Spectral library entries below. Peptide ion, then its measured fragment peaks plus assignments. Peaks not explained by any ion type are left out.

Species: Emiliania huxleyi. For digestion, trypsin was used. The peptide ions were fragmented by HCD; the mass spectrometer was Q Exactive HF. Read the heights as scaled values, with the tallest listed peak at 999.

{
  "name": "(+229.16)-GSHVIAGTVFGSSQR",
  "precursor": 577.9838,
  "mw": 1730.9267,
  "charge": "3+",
  "mz_array": [110.0717, 120.0811, 157.1336, 158.0927, 175.1192, 185.1288, 198.0876, 216.0983, 230.1704, 242.1477, 256.1451, 286.1511, 287.1920, 305.6794, 346.2290, 356.2134, 362.2213, 374.2239, 397.7401, 426.2508, 467.7697, 483.2881, 493.2725, 511.2831, 534.2637, 582.3567, 610.3513, 664.3050, 681.3318, 723.4349, 780.3990, 938.4692, 991.4961, 1009.5065],
  "intensity_array": [141, 90, 34, 63, 230, 35, 66, 48, 858, 686, 616, 28, 98, 440, 74, 30, 117, 235, 89, 27, 69, 248, 54, 999, 149, 77, 234, 23, 173, 32, 34, 92, 32, 89],
  "assignment": ["imm. H", "imm. F", "IA-CO internal", "y1-NH3", "y1", "IA internal", "SQ-H2O internal", "SQ internal", "tag ion", "IAG internal", "b3^2", "y2-NH3", "b1", "b4^2", "a2", "b2-H2O", "b5^2", "b2", "b6^2", "b7^2", "b8-H2O^2", "a3", "b3-H2O", "b3", "y5", "a4", "b4", "y6-NH3", "y6", "b5", "y7", "y9", "y10-H2O", "y10"]
}
Estimated confidence: high, 99%

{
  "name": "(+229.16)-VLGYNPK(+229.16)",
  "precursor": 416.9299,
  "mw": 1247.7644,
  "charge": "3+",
  "mz_array": [136.0759, 230.1705, 237.1681, 301.2440, 329.2389, 376.2760, 414.3280, 442.3231, 473.3289, 499.3446, 634.4131, 662.4082],
  "intensity_array": [290, 999, 101, 85, 137, 309, 13, 95, 182, 193, 36, 19],
  "assignment": ["imm. Y", "tag ion", "y2^2", "a1", "b1", "y1", "a2", "b2", "y2", "b3", "a4", "b4"]
}
Estimated confidence: fairly high, 95%

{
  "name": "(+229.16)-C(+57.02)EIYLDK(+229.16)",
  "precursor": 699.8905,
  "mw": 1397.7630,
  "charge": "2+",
  "mz_array": [136.0759, 230.1704, 359.2494, 362.2061, 376.2760, 390.2010, 491.2491, 491.3037, 519.2439, 604.3332, 604.3870, 632.3282, 767.3950, 767.4509, 795.3912, 880.5330, 908.4747, 1009.5742, 1023.5023],
  "intensity_array": [50, 999, 17, 116, 471, 136, 91, 51, 269, 41, 53, 126, 12, 43, 74, 20, 24, 16, 69],
  "assignment": ["imm. Y", "tag ion", "y1-NH3", "a1", "y1", "b1", "a2", "y2", "b2", "a3", "y3", "b3", "a4", "y4", "b4", "y5", "b5", "y6", "b6"]
}
Estimated confidence: high, 99%

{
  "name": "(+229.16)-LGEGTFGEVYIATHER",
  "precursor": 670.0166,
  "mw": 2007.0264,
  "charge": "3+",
  "mz_array": [102.0555, 110.0718, 112.0875, 120.0812, 136.0759, 158.0928, 175.1192, 221.1143, 230.1705, 304.1620, 310.1515, 315.2596, 334.1403, 343.2547, 368.1568, 400.2760, 424.1941, 439.1932, 441.2208, 501.3234, 529.3188, 542.2684, 558.3456, 586.3397, 613.3058, 659.3931, 687.3879, 726.3900, 806.4624, 834.4567, 889.4538, 891.4786, 988.5205, 992.5265, 1020.5208, 1119.5897],
  "intensity_array": [55, 128, 21, 541, 432, 46, 291, 24, 999, 35, 29, 88, 20, 125, 23, 84, 28, 21, 44, 30, 85, 84, 21, 79, 184, 59, 132, 86, 27, 57, 124, 85, 25, 26, 117, 23],
  "assignment": ["imm. E", "imm. H", "imm. R-NH3", "imm. F", "imm. Y", "y1-NH3", "y1", "y3^2", "tag ion", "y2", "ATH internal", "a1", "FGE internal", "b1", "THE internal", "b2", "y3-NH3", "ATHE internal", "y3", "a3", "b3", "y4", "a4", "b4", "y5", "a5", "b5", "y6", "a6", "b6", "y7", "b7", "y8", "a8", "b8", "b9"]
}
Estimated confidence: high, 99%